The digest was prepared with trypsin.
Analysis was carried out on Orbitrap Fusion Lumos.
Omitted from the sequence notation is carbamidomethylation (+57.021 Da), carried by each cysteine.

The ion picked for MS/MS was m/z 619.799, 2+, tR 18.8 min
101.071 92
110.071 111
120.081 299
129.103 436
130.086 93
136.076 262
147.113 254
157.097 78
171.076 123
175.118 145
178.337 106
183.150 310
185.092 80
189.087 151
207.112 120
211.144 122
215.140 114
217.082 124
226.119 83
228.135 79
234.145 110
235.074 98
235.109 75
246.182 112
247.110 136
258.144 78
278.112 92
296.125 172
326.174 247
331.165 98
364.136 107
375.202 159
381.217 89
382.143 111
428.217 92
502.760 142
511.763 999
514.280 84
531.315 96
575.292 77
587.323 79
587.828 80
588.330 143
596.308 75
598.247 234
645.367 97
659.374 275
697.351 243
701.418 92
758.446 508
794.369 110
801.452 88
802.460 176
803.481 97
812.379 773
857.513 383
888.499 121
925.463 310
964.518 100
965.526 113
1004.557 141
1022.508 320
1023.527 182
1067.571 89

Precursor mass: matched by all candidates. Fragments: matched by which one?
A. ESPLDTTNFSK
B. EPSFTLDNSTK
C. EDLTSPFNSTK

Chosen: A (ESPLDTTNFSK). b and y ions that find a matching peak: 10 for A, 2 for B and 2 for C.

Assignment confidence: very high, 99%
Identified fragments: 120.08 (imm. F), 129.10 (y1-H2O), 130.09 (y1-NH3), 147.11 (y1), 189.09 (a2), 217.08 (b2), 234.15 (y2), 296.13 (b3-H2O), 381.22 (y3), 502.76 (y9-H2O²⁺), 511.76 (y9²⁺), 596.31 (y5), 697.35 (y6), 794.37 (y7-H2O), 812.38 (y7), 925.46 (y8), 1022.51 (y9)